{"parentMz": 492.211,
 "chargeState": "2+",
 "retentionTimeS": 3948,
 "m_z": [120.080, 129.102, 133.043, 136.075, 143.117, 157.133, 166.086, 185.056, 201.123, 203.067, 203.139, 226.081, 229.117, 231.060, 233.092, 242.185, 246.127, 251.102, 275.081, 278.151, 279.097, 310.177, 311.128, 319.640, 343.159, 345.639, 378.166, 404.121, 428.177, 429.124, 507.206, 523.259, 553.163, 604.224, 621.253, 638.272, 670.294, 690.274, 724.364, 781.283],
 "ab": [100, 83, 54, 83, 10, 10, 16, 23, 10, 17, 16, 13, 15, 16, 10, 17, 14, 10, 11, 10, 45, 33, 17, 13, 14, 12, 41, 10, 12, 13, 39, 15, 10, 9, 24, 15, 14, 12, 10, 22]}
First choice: YDVENC(+57.02)LA 98%
PTMs: carbamidomethylation on C6; Molecular formula: C41H62N10O16S; Share of listed intensity explained: 40%; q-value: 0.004; Protein's organism: Homo sapiens; Precursor neutral mass: 982.407 Da; Termini: one end was not made by the enzyme; Order not fixed by the main ion series: Y1-D2, L7-A8
Explained peaks:
  133.043 immonium C(cam)
  136.075 immonium Y
  203.139 y2
  251.102 a2
  279.097 b2
  343.159 VEN internal
  378.166 b3
  404.121 ENC(+57.02) internal
  507.206 b4
  604.224 b5-NH3
  621.253 b5
  781.283 b6

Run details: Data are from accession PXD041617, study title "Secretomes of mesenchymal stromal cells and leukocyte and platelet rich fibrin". The sample was taken from Homo sapiens. The sample: material: L-PRF conditioned medium; extract: conditioned medium, 3 kDa ultrafiltration. The digest was prepared with trypsin. Spectra were recorded on LTQ Orbitrap Elite using HCD fragmentation.